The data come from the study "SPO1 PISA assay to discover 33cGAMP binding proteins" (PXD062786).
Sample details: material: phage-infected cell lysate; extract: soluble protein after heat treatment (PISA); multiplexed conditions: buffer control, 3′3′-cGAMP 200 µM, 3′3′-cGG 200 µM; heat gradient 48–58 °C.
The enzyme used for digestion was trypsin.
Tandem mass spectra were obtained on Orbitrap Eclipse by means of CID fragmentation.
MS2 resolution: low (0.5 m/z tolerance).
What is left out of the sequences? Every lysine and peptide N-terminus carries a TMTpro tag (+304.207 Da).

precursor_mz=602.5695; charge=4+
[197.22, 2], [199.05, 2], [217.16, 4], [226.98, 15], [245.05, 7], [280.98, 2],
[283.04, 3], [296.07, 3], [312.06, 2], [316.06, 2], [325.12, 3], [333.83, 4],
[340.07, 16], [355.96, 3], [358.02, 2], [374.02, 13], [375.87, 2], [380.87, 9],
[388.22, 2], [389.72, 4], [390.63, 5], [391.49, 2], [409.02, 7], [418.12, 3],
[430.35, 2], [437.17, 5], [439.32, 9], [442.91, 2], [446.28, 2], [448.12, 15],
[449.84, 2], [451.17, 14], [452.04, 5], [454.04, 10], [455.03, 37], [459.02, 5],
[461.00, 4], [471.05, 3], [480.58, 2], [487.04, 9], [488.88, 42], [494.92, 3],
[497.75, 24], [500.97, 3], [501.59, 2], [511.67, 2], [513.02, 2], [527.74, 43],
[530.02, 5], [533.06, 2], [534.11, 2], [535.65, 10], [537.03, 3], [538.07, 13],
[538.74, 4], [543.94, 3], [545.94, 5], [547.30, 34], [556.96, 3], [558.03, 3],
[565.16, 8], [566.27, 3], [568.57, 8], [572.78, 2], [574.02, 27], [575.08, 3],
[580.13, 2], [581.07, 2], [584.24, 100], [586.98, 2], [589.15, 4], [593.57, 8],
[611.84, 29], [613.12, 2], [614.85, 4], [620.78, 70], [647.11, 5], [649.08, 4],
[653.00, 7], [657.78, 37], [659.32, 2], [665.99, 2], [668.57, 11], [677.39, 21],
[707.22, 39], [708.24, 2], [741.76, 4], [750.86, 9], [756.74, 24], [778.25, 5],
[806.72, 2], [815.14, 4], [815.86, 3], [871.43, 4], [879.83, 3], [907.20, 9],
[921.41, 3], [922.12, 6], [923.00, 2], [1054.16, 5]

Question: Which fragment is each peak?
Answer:
y1+: 451.17
y2+: 565.16
y6++: 497.75
y8++: 620.78
y9++: 677.39
y10++: 750.86
b4+: 778.25
b5+: 907.20
b6++: 527.74
b7++: 584.24
b8++: 657.78
b9++: 707.22
b10++: 756.74
y8-H2O++: 611.84
y9-H2O++: 668.57
y7++ or y2-H2O+: 547.30
y1+ 13C: 452.04
y2+ 13C: 566.27

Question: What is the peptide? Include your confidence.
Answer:
  NETEEFLFVVDNTNK | almost certain